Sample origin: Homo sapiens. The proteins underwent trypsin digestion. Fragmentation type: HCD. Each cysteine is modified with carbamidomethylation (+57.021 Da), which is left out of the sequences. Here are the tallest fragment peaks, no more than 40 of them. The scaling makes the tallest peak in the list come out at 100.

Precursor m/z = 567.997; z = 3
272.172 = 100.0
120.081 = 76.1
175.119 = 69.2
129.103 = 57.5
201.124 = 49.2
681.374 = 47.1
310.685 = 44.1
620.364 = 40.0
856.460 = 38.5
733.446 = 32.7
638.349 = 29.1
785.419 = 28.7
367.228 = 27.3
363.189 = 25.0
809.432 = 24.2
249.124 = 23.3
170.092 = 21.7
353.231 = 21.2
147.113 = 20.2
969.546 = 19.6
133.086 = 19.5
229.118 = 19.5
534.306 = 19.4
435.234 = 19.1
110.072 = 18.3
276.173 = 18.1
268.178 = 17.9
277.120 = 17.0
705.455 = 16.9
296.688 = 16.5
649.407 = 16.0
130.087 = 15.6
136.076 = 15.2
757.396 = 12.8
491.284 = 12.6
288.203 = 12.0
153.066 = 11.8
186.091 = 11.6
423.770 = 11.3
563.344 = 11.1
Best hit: VRLGHGLLAFFKSEK
Confidence: 0.99
Modifications: none; Share of listed intensity explained: 49%; Bonds covered: 9 of 14; Source protein: Calpain-5 (CAPN5, O15484); Residues: 262-276; Order taken from the database: V1-H5, S13-E14
What each peak is:
272.172 = 100.0 (unknown)
120.081 = 76.1 (F immonium)
175.119 = 69.2 (unknown)
129.103 = 57.5 (y1-H2O)
201.124 = 49.2 (unknown)
681.374 = 47.1 (unknown)
310.685 = 44.1 (b6++)
620.364 = 40.0 (b6)
856.460 = 38.5 (y7)
733.446 = 32.7 (b7)
638.349 = 29.1 (y5)
785.419 = 28.7 (y6)
367.228 = 27.3 (b7++)
363.189 = 25.0 (y3)
809.432 = 24.2 (unknown)
249.124 = 23.3 (unknown)
170.092 = 21.7 (unknown)
353.231 = 21.2 (unknown)
147.113 = 20.2 (y1)
969.546 = 19.6 (y8)
133.086 = 19.5 (unknown)
229.118 = 19.5 (unknown)
534.306 = 19.4 (unknown)
435.234 = 19.1 (unknown)
110.072 = 18.3 (H immonium)
276.173 = 18.1 (FK internal)
268.178 = 17.9 (unknown)
277.120 = 17.0 (unknown)
705.455 = 16.9 (a7)
296.688 = 16.5 (unknown)
649.407 = 16.0 (unknown)
130.087 = 15.6 (y1-NH3)
136.076 = 15.2 (unknown)
757.396 = 12.8 (unknown)
491.284 = 12.6 (y4)
288.203 = 12.0 (unknown)
153.066 = 11.8 (unknown)
186.091 = 11.6 (unknown)
423.770 = 11.3 (b8++)
563.344 = 11.1 (b5)